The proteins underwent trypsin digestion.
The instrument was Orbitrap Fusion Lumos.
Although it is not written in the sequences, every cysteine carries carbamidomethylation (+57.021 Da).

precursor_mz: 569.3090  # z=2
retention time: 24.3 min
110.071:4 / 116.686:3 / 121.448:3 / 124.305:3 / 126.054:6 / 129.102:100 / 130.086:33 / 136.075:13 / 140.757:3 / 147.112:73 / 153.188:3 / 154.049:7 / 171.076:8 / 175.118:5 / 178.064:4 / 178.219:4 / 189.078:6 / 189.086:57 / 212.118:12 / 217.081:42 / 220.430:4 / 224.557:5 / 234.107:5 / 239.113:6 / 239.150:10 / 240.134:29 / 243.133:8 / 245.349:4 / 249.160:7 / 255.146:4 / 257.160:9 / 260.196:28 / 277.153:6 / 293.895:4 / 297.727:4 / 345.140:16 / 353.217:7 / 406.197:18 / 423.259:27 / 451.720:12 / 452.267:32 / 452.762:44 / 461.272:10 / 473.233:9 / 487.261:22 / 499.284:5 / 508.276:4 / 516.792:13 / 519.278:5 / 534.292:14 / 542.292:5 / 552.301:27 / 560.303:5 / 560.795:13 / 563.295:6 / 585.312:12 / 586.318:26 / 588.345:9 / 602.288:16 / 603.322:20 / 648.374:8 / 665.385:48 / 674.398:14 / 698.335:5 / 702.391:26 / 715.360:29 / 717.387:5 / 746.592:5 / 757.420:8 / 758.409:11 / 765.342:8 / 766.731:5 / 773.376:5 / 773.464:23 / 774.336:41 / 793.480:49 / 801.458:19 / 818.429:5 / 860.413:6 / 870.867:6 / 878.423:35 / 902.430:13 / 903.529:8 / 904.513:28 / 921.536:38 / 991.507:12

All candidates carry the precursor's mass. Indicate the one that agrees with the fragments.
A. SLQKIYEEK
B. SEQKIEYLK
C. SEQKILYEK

B, sequence SEQKIEYLK. The b and y ion matches total 2 for A, 15 for B and 11 for C.

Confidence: high
Labelled peaks:
147.112 y1
260.196 y2
423.259 y3
552.301 y4
665.385 y5
793.480 y6
921.536 y7
461.272 y7++
217.081 b2
345.140 b3
473.233 b4
586.318 b5
715.360 b6
878.423 b7
991.507 b8
129.102 y1-H2O
130.086 y1-NH3
534.292 y4-H2O
903.529 y7-H2O
904.513 y7-NH3
452.267 y7-H2O++
452.762 y7-NH3++
516.792 y8-H2O++
698.335 b6-NH3
860.413 b7-H2O
189.086 a2
560.303 precursor-H2O++
560.795 precursor-NH3++
243.133 int. IE
249.160 int. YL-CO
257.160 int. QK
277.153 int. YL
406.197 int. IEY
499.284 int. EQKI
519.278 int. IEYL
136.075 Y immonium